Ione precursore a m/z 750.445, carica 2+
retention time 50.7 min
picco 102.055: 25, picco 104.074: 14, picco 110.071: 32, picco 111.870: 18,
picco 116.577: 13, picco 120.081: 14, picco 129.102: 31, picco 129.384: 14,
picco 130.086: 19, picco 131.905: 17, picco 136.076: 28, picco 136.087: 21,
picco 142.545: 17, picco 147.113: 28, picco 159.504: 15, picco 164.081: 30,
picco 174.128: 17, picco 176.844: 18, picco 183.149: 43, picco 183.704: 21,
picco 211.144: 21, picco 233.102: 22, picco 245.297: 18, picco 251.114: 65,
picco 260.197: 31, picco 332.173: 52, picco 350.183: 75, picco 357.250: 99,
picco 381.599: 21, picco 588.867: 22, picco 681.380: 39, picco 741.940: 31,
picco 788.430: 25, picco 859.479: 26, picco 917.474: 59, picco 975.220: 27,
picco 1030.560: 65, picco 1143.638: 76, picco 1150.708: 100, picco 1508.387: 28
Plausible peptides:
1) [Delta:H(2)C(2)]-HSVPLEVELLPLK, 0.85
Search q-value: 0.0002
Precursor neutral mass: 1498.875 Da
Residues whose order the peaks leave open: P4-V7
Peak identities:
imm E: 102.055
imm H: 110.071
y1-H2O+: 129.102
y1-NH3+: 130.086
a1+: 136.087
y1+: 147.113
b1+: 164.081
internal-PL-CO: 183.149
internal-PL: 211.144
b2-H2O+: 233.102
b2+: 251.114
y2+: 260.197
b3-H2O+: 332.173
b3+: 350.183
y3+: 357.250
internal-PLEVEL: 681.380
b7+: 788.430
b8+: 917.474
b9+: 1030.560
b10+: 1143.638
y10+: 1150.708

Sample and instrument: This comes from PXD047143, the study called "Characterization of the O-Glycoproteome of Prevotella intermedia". The sample under study is from Prevotella intermedia ATCC 25611 = DSM 20706. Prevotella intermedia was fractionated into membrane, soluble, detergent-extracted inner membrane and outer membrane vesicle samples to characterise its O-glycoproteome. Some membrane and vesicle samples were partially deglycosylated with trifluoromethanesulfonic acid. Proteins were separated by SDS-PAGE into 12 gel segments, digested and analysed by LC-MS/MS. Experimental condition: strain: ATCC 25611. Enzyme: trypsin. The instrument in this experiment was Orbitrap Fusion Lumos.